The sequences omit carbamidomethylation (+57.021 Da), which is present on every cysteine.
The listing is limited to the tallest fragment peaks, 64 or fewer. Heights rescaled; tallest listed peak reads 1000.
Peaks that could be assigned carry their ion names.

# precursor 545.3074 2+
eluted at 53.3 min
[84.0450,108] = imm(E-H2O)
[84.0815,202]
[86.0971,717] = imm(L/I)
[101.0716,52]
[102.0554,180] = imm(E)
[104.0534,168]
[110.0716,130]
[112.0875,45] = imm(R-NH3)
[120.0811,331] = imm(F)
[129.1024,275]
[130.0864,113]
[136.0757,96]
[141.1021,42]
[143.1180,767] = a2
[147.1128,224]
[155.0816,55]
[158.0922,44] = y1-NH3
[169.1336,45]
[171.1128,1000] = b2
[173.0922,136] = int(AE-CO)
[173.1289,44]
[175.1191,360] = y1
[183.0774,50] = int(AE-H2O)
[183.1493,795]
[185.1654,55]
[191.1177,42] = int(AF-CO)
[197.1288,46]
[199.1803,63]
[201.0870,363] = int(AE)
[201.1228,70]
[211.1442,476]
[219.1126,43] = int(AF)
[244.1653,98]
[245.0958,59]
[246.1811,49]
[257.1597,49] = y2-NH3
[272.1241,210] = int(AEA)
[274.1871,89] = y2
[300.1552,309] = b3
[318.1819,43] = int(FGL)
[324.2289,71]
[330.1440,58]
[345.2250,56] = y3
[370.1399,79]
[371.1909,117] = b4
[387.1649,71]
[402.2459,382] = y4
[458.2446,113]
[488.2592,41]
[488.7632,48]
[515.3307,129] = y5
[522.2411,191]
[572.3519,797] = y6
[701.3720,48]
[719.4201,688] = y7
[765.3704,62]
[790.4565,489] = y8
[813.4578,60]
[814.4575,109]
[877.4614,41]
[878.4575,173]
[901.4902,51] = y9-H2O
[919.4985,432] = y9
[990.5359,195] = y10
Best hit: VAEAFGLGAVR
Probability: 99%
Mods: none | Molecular formula: C49H80N14O14 | Calculated mass: 1088.5978 Da | Bonds covered: 10 of 10 | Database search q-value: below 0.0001 | From protein: Homoserine kinase (thrB, Q1D9D0) | Precursor neutral mass: 1088.600 Da

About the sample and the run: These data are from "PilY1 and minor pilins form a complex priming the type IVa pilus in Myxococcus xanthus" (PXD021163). The biological material was derived from Myxococcus xanthus DK 1622. The sample: strain: DK1622 derivative. Proteins were digested with trypsin. The instrument in this experiment was Q Exactive.